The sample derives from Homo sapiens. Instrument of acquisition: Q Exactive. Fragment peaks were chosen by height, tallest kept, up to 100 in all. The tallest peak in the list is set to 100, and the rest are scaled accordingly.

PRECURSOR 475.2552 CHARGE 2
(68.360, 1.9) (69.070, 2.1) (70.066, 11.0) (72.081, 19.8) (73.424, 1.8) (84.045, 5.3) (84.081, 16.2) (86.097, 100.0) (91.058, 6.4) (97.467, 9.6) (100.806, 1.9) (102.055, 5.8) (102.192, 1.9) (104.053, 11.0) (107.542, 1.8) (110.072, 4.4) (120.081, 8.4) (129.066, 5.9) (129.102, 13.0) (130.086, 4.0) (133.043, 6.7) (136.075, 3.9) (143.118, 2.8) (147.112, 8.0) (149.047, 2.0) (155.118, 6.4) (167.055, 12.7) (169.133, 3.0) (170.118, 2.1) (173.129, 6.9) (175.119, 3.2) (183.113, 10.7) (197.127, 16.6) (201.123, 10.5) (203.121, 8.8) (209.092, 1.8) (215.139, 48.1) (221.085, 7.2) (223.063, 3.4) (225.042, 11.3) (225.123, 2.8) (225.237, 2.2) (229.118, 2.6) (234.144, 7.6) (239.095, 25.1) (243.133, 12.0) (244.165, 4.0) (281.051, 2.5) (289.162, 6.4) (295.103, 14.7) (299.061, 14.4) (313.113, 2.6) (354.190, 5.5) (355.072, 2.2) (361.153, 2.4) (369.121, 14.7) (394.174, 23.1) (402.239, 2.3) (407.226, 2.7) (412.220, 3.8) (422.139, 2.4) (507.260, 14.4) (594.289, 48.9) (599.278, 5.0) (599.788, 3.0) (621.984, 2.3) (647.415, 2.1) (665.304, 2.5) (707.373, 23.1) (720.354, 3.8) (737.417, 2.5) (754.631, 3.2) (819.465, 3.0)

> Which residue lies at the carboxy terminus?
Lysine [K].

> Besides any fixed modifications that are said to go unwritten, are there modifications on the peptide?
Yep: carbamidomethylation on C6.

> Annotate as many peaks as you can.
- y(1), 147.112
- y(2), 234.144
- y(3), 394.174
- y(4), 507.260
- y(5), 594.289
- y(6), 707.373
- y(6)^2+, 354.190
- b(2), 243.133
- y(1)-H2O, 129.102
- y(1)-NH3, 130.086
- b(2)-H2O, 225.123
- a(1), 102.055
- a(2), 215.139
- internal-IS-CO, 173.129
- internal-IS-H2O, 183.113
- internal-IS, 201.123
- internal-SIC(cam), 361.153
- Imm-E-H2O, 84.045
- Imm-K-NH3, 84.081
- Imm-L/I, 86.097
- Imm-C(cam), 133.043

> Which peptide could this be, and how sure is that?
{"EIISIC(cam)SK": "firm, 99%"}

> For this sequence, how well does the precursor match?
Taking 475.2548 as the calculated m/z, the error equals +0.9 ppm.

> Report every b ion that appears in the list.
b2.